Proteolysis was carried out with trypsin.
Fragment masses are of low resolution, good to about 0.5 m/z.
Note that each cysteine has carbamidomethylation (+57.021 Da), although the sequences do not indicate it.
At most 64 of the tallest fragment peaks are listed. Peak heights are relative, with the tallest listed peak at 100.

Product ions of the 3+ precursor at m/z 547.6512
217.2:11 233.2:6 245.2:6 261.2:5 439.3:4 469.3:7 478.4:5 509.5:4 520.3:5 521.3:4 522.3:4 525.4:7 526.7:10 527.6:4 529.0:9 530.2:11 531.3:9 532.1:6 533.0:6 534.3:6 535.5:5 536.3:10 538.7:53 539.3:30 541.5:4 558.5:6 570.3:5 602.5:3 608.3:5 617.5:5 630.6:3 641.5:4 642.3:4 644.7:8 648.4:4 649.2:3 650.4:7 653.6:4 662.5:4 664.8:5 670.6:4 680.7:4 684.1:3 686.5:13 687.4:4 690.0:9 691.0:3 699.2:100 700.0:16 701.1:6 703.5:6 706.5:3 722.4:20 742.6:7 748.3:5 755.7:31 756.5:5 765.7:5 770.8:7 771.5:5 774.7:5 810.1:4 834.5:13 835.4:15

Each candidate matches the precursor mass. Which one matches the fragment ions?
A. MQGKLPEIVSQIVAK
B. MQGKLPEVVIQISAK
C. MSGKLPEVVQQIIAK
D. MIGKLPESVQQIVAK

MIGKLPESVQQIVAK, labeled D. Matching b and y ions: 5 for A, 5 for B, 4 for C and 9 for D.

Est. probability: 99%
Peaks accounted for:
- a2, 217.2
- b2, 245.2
- y5, 558.5
- y6, 686.5
- y6 iso1, 687.4
- y13-18^2, 690.0
- y13^2, 699.2
- y14^2, 755.7